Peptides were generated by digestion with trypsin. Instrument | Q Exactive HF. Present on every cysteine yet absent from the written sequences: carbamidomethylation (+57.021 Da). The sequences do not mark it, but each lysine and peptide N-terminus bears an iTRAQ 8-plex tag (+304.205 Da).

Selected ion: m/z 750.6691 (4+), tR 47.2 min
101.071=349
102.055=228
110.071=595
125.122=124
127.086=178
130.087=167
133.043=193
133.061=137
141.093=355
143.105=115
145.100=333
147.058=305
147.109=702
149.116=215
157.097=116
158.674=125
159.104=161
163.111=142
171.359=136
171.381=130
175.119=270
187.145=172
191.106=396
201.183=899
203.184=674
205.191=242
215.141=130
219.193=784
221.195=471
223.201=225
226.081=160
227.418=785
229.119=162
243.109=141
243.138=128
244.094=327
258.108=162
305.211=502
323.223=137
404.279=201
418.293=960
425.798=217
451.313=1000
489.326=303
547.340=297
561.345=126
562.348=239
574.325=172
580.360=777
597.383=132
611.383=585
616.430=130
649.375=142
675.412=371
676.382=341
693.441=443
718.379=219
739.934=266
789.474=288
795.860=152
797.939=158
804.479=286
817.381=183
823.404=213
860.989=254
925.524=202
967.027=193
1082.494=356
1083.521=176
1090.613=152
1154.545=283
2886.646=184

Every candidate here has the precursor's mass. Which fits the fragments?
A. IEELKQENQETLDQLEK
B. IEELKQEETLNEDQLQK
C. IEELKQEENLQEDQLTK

Answer: A (IEELKQENQETLDQLEK).

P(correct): 99%
Peak labels: 101.071 imm(Q), 102.055 imm(E), 305.211 cleaved tag, 418.293 b1, 451.313 y1, 547.340 b2, 562.348 y2-H2O, 580.360 y2, 611.383 b5++, 675.412 b6++, 676.382 b3, 693.441 y3, 739.934 b7++, 789.474 b4, 804.479 y4-NH3, 860.989 b9++, 925.524 b10++, 967.027 b11-H2O++